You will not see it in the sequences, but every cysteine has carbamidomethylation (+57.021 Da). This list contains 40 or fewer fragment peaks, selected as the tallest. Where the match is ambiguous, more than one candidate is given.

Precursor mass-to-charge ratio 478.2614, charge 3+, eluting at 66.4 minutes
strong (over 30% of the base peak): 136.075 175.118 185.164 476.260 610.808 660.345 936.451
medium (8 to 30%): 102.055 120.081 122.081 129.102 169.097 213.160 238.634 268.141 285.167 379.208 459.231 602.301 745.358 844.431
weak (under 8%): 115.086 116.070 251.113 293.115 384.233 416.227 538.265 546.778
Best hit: IVQRPAYEPGFR, near certain, 99%
PTMs: none
Theoretical neutral mass: 1431.7623 Da
Matched intensity: 83%
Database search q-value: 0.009
Measured neutral mass: 1431.762 Da
Specificity: one end was not made by the enzyme
Residues the ladder does not order: P5-E8, G10-F11
Peaks accounted for: 175.118 -> y1 | 379.208 -> y3 | 476.260 -> y4 | 238.634 -> y4++ | 936.451 -> y8 | 546.778 -> y9++ | 610.808 -> y10++ | 660.345 -> y11++ | 213.160 -> b2 | 459.231 -> y4-NH3 | 538.265 -> y9-NH3++ | 602.301 -> y10-NH3++ | 185.164 -> a2 | 169.097 -> int. PA | 285.167 -> int. QR | 384.233 -> int. VQR | 102.055 -> immonium E | 120.081 -> immonium F | 136.075 -> immonium Y

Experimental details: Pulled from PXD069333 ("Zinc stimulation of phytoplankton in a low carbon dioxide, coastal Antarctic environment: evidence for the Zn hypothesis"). The sample: organism: marine phytoplankton community (marine metagenome); material: seawater particulate biomass on GFF filter; setting: coastal Antarctic surface ocean, shipboard incubation; treatment: iron + zinc. The sample was digested using trypsin. Acquisition instrument: Orbitrap Fusion.